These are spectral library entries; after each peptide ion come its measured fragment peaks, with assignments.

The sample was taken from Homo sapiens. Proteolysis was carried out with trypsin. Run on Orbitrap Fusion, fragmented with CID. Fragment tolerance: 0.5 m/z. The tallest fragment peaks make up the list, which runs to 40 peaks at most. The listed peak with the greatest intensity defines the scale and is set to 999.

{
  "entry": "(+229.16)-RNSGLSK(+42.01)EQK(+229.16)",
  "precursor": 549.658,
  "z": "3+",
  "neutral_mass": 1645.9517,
  "moz": [230.16, 247.95, 365.20, 376.24, 414.07, 419.21, 442.16, 443.19, 486.22, 487.30, 493.76, 504.47, 507.81, 528.46, 531.28, 533.37, 534.75, 537.18, 538.08, 539.52, 543.72, 558.56, 572.44, 615.23, 622.70, 633.25, 634.21, 636.28, 644.97, 645.73, 709.63, 736.88, 737.96, 740.40, 745.32, 746.23, 747.04, 757.50, 844.50, 861.46],
  "I": [138, 86, 93, 401, 79, 235, 251, 196, 86, 172, 188, 673, 307, 147, 468, 162, 246, 106, 93, 97, 999, 132, 447, 96, 85, 347, 90, 240, 85, 120, 175, 118, 99, 118, 722, 624, 451, 99, 98, 93],
  "annotation": ["", "", "", "y1", "", "", "", "", "y2-H2O", "y2-NH3", "", "y2", "b7++", "", "y7++", "", "", "", "", "", "prec-H2O+++", "", "b8++", "", "", "y3", "y3 13C", "b9++", "", "", "", "", "", "", "", "", "", "b5", "b6", ""]
}
Probability: 0.99

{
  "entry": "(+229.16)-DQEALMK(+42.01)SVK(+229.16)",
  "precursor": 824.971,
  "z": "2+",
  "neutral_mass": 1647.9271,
  "moz": [345.06, 376.28, 475.10, 551.20, 551.98, 562.40, 601.40, 602.19, 653.98, 673.32, 688.20, 717.24, 718.10, 721.53, 732.30, 746.00, 753.46, 771.78, 775.82, 786.11, 789.31, 791.87, 792.87, 793.80, 801.26, 802.66, 803.50, 804.19, 807.20, 808.73, 809.45, 810.45, 814.16, 815.78, 863.46, 916.40, 1047.39, 1492.72, 1493.63, 1494.86],
  "I": [106, 274, 111, 113, 375, 112, 116, 307, 112, 291, 105, 138, 118, 109, 255, 208, 574, 341, 214, 152, 204, 357, 999, 219, 263, 137, 349, 169, 617, 142, 122, 178, 141, 464, 138, 126, 135, 145, 128, 150],
  "annotation": ["b1", "y1", "y2", "", "", "y3", "", "b3", "", "b4", "", "", "", "", "y4", "", "", "", "", "b5", "", "", "", "", "", "", "", "", "", "", "", "", "", "prec-H2O++", "y5", "", "y7", "", "", ""]
}
Probability: 0.99

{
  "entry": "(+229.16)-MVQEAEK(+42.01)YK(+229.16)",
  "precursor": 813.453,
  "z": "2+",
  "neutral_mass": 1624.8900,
  "moz": [361.22, 376.34, 460.32, 487.37, 489.24, 539.40, 588.37, 651.33, 704.97, 709.33, 717.30, 732.25, 748.12, 756.28, 769.17, 772.50, 777.51, 780.55, 781.46, 782.75, 786.42, 788.41, 791.20, 792.47, 793.76, 795.35, 796.43, 801.22, 804.37, 805.01, 838.52, 909.32, 917.42, 1038.59, 1087.57, 1166.65, 1265.72, 1468.82, 1470.81, 1471.73],
  "I": [98, 85, 83, 64, 171, 172, 80, 91, 193, 134, 122, 104, 71, 67, 64, 58, 89, 127, 999, 112, 70, 76, 89, 189, 67, 343, 102, 75, 149, 68, 83, 123, 90, 91, 160, 92, 96, 96, 71, 85],
  "annotation": ["b1", "y1", "b2", "", "", "y2", "b3", "", "", "y3", "b4", "", "", "", "", "", "", "", "", "", "", "b5", "", "", "", "", "", "", "prec-H2O++", "", "y4", "y5", "b6", "y6", "b7", "y7", "y8", "", "", ""]
}
Probability: 0.99